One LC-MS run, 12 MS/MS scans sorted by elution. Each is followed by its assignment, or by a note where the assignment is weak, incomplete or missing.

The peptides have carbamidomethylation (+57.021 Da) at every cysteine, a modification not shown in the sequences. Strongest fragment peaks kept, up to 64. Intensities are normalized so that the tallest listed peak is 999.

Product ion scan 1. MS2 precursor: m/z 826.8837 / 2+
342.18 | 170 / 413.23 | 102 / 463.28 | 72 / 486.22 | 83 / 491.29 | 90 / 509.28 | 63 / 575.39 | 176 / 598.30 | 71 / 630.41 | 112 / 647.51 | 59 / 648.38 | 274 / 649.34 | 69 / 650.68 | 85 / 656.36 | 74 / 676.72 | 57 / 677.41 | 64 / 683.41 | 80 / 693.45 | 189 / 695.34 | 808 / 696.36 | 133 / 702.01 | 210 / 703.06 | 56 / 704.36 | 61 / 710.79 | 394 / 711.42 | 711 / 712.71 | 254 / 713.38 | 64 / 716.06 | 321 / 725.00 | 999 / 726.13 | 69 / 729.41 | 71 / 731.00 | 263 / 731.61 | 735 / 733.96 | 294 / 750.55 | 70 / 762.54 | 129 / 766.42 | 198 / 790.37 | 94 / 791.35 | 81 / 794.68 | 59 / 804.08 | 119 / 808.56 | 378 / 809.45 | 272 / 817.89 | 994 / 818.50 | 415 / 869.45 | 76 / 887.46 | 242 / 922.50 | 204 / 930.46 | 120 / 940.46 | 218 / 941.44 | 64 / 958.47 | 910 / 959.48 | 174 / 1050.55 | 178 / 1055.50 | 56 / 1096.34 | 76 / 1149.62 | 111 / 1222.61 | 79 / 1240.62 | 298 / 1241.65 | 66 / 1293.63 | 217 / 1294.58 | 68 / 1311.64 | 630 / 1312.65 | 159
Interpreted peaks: b_13++ = 725.00 | parent-H2O++ = 817.89 | b_8 = 958.47 | y_6 = 695.34 | b_12 = 1311.64 | b_11 = 1240.62 | b_7 = 887.46 | b_8-H2O = 940.46 | b_12-H2O = 1293.63 | y_8 = 922.50 | y_7 = 766.42 | y_9 = 1050.55 | y_10++ or a_5 = 575.39 | b_8 M+1 = 959.48 | y_2 = 342.18 | b_12 M+1 = 1312.65 | y_6 M+1 = 696.36 | y_13++ = 762.54 | a_8 = 930.46 | y_10 = 1149.62 | y_3 = 413.23 | b_4-H2O = 486.22 | b_11-H2O = 1222.61 | b_7-H2O = 869.45 | b_12++ = 656.36 | y_5 = 598.30 | b_11 M+1 = 1241.65 | b_6-H2O = 713.38 | y_6-H2O = 677.41 | b_9 = 1055.50
Proposed peptide: EVCDVQRAPGQAHW (99%)
Mass error: +0.2 ppm | Matched intensity: 55% | Cleavages seen: 10 of 13 | Protein match: Ephrin type-B receptor 4 (EPHB4, P54760) | Residues: 59-72 | Residues the ladder does not order: V2-D4, G10-Q11

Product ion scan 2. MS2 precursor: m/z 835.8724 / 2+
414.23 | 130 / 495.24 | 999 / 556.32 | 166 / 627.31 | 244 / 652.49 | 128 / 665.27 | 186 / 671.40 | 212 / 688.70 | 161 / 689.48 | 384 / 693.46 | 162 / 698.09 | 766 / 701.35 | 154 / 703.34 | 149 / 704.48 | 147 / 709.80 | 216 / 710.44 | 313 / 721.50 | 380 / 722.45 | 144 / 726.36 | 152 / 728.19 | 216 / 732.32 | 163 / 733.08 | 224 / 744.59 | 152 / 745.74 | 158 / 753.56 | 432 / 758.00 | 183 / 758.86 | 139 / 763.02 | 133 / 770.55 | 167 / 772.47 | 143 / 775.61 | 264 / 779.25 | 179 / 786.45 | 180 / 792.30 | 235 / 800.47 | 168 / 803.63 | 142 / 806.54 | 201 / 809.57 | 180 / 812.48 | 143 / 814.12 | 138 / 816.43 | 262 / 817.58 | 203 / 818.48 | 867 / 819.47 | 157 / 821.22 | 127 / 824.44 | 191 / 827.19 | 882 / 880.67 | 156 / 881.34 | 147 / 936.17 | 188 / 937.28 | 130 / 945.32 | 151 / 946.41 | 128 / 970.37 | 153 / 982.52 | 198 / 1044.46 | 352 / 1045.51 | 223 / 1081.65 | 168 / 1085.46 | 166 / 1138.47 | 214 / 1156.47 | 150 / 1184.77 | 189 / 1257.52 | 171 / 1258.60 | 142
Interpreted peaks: parent-H2O++ = 827.19 | y_12++ = 698.09 | b_13++ = 753.56 | b_9 = 1044.46 | b_7 = 816.43 | y_5 = 627.31 | b_9 M+1 = 1045.51 | y_10-H2O = 1138.47 | y_11 = 1257.52 | y_9 = 1085.46 | b_6 = 701.35 | y_8 = 970.37 | y_6 = 726.36 | b_8 = 945.32 | y_10 = 1156.47 | y_11 M+1 = 1258.60 | b_3 = 414.23
Proposed peptide: YIHTADDEVKMDSF (99%)
Mass error: +0.5 ppm | Matched intensity: 32% | Cleavages seen: 9 of 13 | Protein match: FRAS1-related extracellular matrix protein 2 (FREM2, Q5SZK8) | Residues: 1494-1507 | Residues the ladder does not order: Y1-I2, K10-S13

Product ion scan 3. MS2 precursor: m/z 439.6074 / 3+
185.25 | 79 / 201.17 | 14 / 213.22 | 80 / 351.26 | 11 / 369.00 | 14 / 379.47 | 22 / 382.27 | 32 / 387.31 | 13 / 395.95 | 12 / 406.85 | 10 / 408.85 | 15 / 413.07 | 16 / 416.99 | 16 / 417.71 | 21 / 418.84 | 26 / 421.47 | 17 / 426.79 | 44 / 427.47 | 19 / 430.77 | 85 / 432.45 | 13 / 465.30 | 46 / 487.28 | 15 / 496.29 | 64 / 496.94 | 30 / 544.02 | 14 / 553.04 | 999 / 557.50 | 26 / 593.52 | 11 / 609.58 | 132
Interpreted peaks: y_9++ = 553.04 | y_10++ = 609.58 | b_2 = 213.22 | a_2 = 185.25 | y_8++ = 496.29 | y_4 = 465.30 | b_7++ = 426.79
Proposed peptide: VLLQRLEPVHL (99%)
Mass error: +2.1 ppm | Matched intensity: 76% | Cleavages seen: 4 of 10 | Protein match: N-acetylmuramoyl-L-alanine amidase (PGLYRP2, Q96PD5) | Residues: 341-351 | Residues the ladder does not order: Q4-E7, P8-L11

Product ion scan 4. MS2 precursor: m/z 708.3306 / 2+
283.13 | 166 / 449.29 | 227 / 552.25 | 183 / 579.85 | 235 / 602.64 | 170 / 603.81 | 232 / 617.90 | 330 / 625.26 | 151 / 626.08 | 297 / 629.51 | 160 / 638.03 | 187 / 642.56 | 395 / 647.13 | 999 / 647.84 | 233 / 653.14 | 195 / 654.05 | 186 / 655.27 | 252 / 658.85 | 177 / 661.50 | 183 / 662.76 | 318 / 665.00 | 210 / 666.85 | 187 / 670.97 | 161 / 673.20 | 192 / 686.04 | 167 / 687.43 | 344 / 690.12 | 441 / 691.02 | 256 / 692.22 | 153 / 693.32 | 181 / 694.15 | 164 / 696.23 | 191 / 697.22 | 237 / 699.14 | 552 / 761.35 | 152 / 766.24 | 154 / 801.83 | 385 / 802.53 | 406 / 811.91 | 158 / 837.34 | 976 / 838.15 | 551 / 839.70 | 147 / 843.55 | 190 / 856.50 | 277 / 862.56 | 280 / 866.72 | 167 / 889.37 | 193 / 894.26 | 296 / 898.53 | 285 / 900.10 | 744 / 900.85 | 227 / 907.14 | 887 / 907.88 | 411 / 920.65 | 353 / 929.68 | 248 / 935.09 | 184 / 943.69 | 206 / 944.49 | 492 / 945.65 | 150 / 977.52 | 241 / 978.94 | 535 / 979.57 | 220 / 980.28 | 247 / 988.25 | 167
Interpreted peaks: parent-H2O++ = 699.14 | b_7 = 802.53 | b_11++ = 617.90 | b_8-NH3 = 856.50 | b_6 = 655.27 | y_7 = 889.37 | y_11++ = 658.85 | y_6 = 761.35
Proposed peptide: VDALQKFADDMY (90%)
Mass error: +2.0 ppm | Matched intensity: 13% | Cleavages seen: 5 of 11 | Protein match: Renin receptor (ATP6AP2, O75787) | Residues: 241-252 | Residues the ladder does not order: D2-Q5, A8-M11

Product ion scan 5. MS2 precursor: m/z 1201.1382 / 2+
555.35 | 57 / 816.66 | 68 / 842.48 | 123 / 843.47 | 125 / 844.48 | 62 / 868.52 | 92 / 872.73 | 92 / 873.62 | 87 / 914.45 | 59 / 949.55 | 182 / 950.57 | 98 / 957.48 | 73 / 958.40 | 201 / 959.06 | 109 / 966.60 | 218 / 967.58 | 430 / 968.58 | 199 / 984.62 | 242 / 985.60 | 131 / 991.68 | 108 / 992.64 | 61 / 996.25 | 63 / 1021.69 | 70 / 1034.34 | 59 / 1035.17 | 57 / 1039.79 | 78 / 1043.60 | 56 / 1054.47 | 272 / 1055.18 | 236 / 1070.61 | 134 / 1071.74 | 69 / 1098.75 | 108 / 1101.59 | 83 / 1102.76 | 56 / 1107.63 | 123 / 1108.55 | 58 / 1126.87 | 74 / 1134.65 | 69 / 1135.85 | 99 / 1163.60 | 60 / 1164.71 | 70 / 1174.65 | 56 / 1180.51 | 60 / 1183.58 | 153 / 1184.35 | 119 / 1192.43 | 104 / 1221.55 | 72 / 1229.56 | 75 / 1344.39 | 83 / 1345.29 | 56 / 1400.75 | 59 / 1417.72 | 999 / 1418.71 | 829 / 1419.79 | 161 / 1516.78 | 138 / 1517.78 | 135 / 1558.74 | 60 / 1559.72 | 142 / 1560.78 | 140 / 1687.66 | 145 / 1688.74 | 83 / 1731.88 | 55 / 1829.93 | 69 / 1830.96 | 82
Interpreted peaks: y_14 = 1417.72 | y_14 M+1 = 1418.71 | b_9-NH3 = 967.58 | b_9 = 984.62 | b_9-H2O = 966.60 | b_9-NH3 M+1 = 968.58 | y_15 = 1516.78 | y_15 M+1 = 1517.78 | b_9 M+1 = 985.60 | parent-H2O++ = 1192.43 | b_22++ = 1135.85 | b_8-NH3 = 868.52 | y_18 M+1 = 1830.96 | y_10-NH3 = 957.48 | y_12 = 1221.55 | y_11 = 1134.65 | y_18 = 1829.93 | b_11-NH3 = 1163.60 | y_14-NH3 = 1400.75 | b_5-NH3 = 555.35
Proposed peptide: QKLSDVTLVPVSCSELEKAGAGL (90%)
Mass error: +2.0 ppm | Matched intensity: 48% | Cleavages seen: 6 of 22 | Protein match: Putative hydrolase DDAH2 (DDAH2, O95865) | Residues: 250-272 | Residues the ladder does not order: Q1-D5, V6-L8, P10-V11, C13-G22

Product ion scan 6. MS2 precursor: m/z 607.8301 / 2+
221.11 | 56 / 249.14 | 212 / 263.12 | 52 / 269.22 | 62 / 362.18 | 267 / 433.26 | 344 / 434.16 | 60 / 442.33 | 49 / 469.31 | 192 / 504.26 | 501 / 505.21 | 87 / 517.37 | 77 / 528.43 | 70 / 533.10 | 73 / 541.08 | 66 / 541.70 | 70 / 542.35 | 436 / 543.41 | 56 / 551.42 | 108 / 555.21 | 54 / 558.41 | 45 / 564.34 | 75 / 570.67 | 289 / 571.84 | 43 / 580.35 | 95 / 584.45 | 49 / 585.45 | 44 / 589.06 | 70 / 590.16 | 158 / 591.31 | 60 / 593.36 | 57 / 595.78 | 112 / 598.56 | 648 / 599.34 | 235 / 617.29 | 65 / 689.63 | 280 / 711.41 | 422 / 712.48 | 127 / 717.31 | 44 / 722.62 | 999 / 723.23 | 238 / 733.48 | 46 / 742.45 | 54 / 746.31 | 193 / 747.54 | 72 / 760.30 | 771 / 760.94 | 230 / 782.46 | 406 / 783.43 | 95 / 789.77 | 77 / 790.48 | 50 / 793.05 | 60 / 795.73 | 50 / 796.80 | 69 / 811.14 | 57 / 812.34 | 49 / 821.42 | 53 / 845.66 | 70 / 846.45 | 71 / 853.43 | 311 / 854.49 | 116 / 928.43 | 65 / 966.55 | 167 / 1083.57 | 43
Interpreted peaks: b_5 = 504.26 | b_10++ = 542.35 | y_6 = 711.41 | y_7 = 782.46 | b_4 = 433.26 | y_8 = 853.43 | b_3 = 362.18 | b_2 = 249.14 | b_7 = 746.31 | y_4 = 469.31 | y_9 = 966.55 | y_6 M+1 = 712.48 | y_8 M+1 = 854.49 | y_7 M+1 = 783.43 | y_5-H2O = 580.35 | b_5 M+1 = 505.21 | b_9-H2O = 928.43 | b_6 = 617.29 | y_2 = 269.22 | b_4 M+1 = 434.16 | a_2 = 221.11 | b_10 = 1083.57
Proposed peptide: (pyro)-QHLAALESLHL (99%)
Mass error: +0.1 ppm | Matched intensity: 42% | Cleavages seen: 8 of 10 | Protein match: Carboxypeptidase N subunit 2 (CPN2, P22792) | Residues: 142-152 | Residues the ladder does not order: Q1-H2, S8-L9

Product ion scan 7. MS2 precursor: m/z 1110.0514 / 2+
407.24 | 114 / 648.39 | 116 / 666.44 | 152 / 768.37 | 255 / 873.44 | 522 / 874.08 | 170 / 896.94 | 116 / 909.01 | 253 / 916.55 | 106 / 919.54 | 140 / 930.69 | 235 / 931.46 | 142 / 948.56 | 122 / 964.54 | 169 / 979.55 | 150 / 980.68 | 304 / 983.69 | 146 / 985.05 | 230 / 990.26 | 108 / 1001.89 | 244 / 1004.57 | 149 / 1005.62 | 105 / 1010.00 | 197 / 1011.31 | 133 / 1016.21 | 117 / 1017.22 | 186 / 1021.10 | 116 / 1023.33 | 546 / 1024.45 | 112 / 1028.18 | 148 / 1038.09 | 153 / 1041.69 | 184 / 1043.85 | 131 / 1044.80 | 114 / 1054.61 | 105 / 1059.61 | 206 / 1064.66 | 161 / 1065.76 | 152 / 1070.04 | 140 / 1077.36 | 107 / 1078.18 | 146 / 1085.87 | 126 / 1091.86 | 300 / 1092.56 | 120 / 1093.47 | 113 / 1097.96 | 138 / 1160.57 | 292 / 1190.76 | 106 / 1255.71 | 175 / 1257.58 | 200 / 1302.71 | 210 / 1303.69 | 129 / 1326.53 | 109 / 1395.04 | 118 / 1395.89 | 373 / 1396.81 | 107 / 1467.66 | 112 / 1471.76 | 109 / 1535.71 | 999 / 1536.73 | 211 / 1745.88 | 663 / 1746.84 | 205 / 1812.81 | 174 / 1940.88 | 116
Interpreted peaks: y_13 = 1535.71 | y_15 = 1745.88 | y_15++ = 873.44 | y_10 = 1160.57 | y_13++ = 768.37 | y_16++ = 909.01 | y_13 M+1 = 1536.73 | b_10 = 1059.61 | y_15 M+1 = 1746.84 | y_18++ = 1010.00 | b_12 = 1255.71 | b_17 = 1812.81 | y_8 = 964.54 | b_7-H2O = 666.44 | b_18 = 1940.88 | y_3 = 407.24
Proposed peptide: LSTTAPLPM(ox)MPVAEDEIKPY (45%) or LSTTAPLPMM(ox)PVAEDEIKPY (45%)
The site of the modification is ambiguous.
Protein match: Collagen alpha-2(IV) chain (COL4A2, P08572) | Residues: 1567-1586

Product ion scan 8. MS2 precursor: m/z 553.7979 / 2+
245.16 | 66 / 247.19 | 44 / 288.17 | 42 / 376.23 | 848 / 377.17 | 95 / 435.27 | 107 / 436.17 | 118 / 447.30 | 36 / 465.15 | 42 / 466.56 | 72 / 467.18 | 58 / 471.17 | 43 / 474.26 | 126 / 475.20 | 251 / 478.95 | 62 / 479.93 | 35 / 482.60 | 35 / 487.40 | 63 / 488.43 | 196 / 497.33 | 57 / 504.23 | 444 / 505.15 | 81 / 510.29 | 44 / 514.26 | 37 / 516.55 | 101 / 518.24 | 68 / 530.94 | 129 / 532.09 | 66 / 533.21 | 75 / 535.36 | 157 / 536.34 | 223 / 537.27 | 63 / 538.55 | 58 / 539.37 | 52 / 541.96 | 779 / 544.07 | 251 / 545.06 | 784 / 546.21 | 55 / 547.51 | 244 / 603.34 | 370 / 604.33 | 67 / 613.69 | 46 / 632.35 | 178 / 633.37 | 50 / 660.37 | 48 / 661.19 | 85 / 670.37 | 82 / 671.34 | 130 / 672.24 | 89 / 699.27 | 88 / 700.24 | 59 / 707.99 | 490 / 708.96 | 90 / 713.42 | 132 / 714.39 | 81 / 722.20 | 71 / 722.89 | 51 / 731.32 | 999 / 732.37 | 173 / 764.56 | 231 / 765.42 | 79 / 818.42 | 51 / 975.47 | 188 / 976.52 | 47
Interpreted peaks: y_6 or b_6 = 731.32 | y_3 = 376.23 | parent-H2O++ = 545.06 | y_4 = 504.23 | b_5 = 603.34 | b_4 = 475.20 | b_8 = 975.47 | y_5 = 632.35 | b_6-H2O or y_6-H2O = 713.42 | y_3 M+1 = 377.17 | y_4 M+1 = 505.15 | b_5 M+1 = 604.33 | y_5 M+1 = 633.37 | b_8 M+1 = 976.52 | b_2 = 247.19
Proposed peptide: VFEVQQPFL (99%)
Mass error: +0.4 ppm | Matched intensity: 45% | Cleavages seen: 5 of 8 | Protein match: Plasma protease C1 inhibitor (SERPING1, P05155) | Residues: 470-478 | Residues the ladder does not order: V1-F2, E3-V4, P7-F8

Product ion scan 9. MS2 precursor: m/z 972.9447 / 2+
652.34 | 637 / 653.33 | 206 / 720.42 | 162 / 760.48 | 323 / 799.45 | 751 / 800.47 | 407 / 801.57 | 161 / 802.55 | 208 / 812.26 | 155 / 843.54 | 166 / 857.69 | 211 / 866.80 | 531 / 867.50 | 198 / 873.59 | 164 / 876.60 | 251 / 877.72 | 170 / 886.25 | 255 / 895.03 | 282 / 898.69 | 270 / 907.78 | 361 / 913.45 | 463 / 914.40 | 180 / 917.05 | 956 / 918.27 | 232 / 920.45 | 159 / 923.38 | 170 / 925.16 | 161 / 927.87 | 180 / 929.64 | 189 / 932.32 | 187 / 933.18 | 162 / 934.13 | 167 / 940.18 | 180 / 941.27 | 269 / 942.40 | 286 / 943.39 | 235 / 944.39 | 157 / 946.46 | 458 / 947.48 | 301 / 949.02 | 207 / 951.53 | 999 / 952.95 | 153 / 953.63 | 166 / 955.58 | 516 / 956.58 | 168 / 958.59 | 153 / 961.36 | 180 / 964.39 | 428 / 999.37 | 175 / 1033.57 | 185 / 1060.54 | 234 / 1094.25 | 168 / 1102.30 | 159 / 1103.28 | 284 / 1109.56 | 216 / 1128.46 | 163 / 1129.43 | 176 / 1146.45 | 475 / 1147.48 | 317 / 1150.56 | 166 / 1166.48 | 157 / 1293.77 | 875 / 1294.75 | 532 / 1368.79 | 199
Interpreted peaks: y_7 = 799.45 | b_9 = 1146.45 | y_8 = 946.46 | y_7 M+1 = 800.47 | b_9 M+1 = 1147.48 | y_8 M+1 = 947.48 | y_9 = 1109.56 | b_8 = 999.37 | b_9-H2O = 1128.46
Proposed peptide: M(ox)VDSEEEYFPEEIAKL (90%)
Mass error: +2.0 ppm | Matched intensity: 18% | Cleavages seen: 3 of 15 | Protein match: Membrane-bound transcription factor site-1 protease (MBTPS1, Q14703) | Residues: 695-710 | Residues the ladder does not order: M1-E7, P10-L16

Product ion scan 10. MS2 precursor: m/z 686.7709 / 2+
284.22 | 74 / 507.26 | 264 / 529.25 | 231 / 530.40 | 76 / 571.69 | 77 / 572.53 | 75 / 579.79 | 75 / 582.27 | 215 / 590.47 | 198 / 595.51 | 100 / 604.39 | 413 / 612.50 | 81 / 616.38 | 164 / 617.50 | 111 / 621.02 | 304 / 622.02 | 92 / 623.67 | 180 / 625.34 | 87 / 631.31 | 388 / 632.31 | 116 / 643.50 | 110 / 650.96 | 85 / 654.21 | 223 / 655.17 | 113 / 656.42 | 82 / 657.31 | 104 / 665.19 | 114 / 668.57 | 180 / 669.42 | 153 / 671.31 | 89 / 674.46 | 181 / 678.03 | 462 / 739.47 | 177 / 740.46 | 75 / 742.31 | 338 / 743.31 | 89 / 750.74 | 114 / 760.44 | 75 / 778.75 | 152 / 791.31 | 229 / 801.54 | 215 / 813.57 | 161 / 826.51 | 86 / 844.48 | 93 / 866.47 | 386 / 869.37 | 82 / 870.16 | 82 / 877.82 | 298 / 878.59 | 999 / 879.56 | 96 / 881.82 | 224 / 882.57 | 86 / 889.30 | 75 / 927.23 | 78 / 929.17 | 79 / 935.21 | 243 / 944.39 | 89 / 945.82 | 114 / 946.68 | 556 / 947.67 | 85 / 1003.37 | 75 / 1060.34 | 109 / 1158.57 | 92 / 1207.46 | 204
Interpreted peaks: parent-H2O++ = 678.03 | b_5 = 631.31 | y_6 = 742.31 | b_6 = 791.31 | y_5 = 582.27 | b_10 = 1207.46 | b_5 M+1 = 632.31 | b_9 = 1060.34 | y_6 M+1 = 743.31 | b_8 = 1003.37 | y_7 = 889.30
Proposed peptide: AWPEM(ox)CPDGFF (90%)
Mass error: +0.6 ppm | Matched intensity: 21% | Cleavages seen: 6 of 10 | Protein match: Vitelline membrane outer layer protein 1 homolog (VMO1, Q7Z5L0) | Residues: 48-58 | Residues the ladder does not order: A1-E4, P7-D8

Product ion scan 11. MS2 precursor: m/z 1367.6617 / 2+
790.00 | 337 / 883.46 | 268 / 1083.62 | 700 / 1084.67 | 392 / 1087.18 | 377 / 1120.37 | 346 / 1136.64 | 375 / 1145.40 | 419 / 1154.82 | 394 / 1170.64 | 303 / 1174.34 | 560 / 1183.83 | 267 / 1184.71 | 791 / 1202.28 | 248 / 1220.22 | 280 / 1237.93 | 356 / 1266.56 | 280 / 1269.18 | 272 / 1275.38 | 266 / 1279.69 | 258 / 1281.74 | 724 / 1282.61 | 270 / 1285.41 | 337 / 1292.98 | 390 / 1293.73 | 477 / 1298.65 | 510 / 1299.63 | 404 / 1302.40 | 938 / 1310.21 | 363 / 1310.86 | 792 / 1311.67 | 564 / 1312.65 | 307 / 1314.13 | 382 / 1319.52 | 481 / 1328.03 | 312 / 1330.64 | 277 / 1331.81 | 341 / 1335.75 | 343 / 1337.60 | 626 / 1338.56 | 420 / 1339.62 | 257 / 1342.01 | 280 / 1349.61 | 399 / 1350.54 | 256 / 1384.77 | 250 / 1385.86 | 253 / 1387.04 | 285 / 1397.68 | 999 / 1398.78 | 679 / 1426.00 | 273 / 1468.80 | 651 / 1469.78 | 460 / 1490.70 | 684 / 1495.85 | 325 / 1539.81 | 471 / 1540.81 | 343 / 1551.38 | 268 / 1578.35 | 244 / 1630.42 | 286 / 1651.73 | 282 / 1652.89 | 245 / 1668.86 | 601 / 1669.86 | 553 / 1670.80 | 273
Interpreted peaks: b_13 = 1397.68 | b_10 = 1083.62 | b_13 M+1 = 1398.78 | b_14 = 1468.80 | y_13 = 1337.60 | b_16 = 1668.86 | b_16 M+1 = 1669.86 | b_12 = 1298.65 | b_15 = 1539.81 | b_14 M+1 = 1469.78 | y_13 M+1 = 1338.56 | b_12 M+1 = 1299.63 | b_10 M+1 = 1084.67 | b_15 M+1 = 1540.81 | b_11 = 1170.64 | y_16 = 1651.73 | y_12 = 1266.56 | b_8 = 883.46 | b_23++ = 1202.28 | y_16 M+1 = 1652.89
Proposed peptide: TPQTRLGETVSQVAAEDFDSGVNAEL (90%)
Mass error: -0.2 ppm | Matched intensity: 36% | Cleavages seen: 9 of 25 | Protein match: Protocadherin-1 (PCDH1, Q08174) | Residues: 727-752 | Residues the ladder does not order: T1-E8, T9-V10, D17-N23, A24-L26

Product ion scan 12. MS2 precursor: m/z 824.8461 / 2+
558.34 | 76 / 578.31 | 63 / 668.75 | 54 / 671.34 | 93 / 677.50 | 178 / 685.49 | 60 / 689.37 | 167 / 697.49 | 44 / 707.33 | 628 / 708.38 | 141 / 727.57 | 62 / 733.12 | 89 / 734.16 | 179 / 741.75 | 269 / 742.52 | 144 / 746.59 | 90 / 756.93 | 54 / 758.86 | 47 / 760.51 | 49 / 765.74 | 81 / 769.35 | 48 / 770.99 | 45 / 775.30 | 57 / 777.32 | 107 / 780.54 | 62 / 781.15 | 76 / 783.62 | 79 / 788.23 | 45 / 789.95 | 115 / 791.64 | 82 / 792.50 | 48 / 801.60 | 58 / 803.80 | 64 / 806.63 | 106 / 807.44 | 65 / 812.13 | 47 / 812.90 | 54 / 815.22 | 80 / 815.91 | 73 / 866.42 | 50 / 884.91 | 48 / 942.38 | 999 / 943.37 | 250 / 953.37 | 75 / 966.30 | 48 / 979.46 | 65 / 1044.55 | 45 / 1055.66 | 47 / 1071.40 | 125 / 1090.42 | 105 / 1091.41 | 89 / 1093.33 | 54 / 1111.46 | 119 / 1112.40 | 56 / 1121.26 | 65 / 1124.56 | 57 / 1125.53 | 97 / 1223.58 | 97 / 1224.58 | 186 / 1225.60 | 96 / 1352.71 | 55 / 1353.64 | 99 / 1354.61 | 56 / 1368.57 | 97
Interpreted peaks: y_8 = 942.38 | b_6 = 707.33 | y_8 M+1 = 943.37 | b_6-H2O = 689.37 | b_6 M+1 = 708.38 | y_9 = 1071.40 | b_9 = 1111.46 | b_12 = 1368.57 | parent-H2O++ = 815.91 | b_5 = 578.31 | b_9 M+1 = 1112.40
Proposed peptide: VTTEFEPCFDAADF (90%)
Mass error: +0.8 ppm | Matched intensity: 39% | Cleavages seen: 4 of 13 | Protein match: Glycine amidinotransferase, mitochondrial (GATM, P50440) | Residues: 245-258 | Residues the ladder does not order: V1-F5, P7-F9, D10-A12, D13-F14

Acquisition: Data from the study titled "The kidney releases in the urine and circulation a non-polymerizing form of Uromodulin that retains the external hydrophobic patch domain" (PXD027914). The material is from Homo sapiens. Experimental condition: method: Orbitrap Fusion Lumos, chymotrypsin digest, CID. The proteins had been digested by chymotrypsin. Dissociation method: CID. Expect fragment mass errors of up to 0.5 m/z.